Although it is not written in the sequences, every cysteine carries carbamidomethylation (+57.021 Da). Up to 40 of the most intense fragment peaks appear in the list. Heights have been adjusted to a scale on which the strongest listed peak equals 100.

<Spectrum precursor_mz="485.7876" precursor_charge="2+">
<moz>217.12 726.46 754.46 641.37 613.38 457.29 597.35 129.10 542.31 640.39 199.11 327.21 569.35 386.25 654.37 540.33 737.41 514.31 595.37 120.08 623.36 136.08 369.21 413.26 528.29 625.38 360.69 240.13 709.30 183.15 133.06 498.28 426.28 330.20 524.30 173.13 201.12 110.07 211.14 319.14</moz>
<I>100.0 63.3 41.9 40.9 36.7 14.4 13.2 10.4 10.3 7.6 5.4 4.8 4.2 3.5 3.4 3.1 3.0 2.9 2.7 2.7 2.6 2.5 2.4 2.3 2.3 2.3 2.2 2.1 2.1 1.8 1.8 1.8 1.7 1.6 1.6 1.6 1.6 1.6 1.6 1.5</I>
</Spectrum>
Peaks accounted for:
y2: 217.12
y3: 330.20
b3: 327.21
b5: 542.31
b6: 641.37
b7: 754.46
y2-H2O: 199.11
b5-H2O: 524.30
b6-H2O: 623.36
a5: 514.31
a6: 613.38
a7: 726.46
int(TV-CO): 173.13
int(IP-CO): 183.15
int(TV): 201.12
int(IP): 211.14
Candidate: IGRNTVIPT
Confidence: 99%
Other candidates: nothing close
Modified residues: none | Calculated mass: 969.5607 Da | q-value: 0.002 | Observed mass: 969.561 Da | Peptide ends: one end was not made by the enzyme | Residues whose order the peaks leave open: I1-R3, N4-T5, P8-T9

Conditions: This one is from Caenorhabditis elegans. Recorded for this sample: strain: syp-4::ha(ie29); gfp::cosa-1(meIs8); genotype: HA-tagged SYP-4, GFP-tagged COSA-1; material: meiotic nuclei from germline; time: young adult (48 hours after L1); medium: peptone-enriched nematode growth medium with E. coli OP50; treatment: bait: anti-HA antibody (SYP-4::HA); extract: anti-HA immunoprecipitation, in-gel digestion. Digest: chymotrypsin.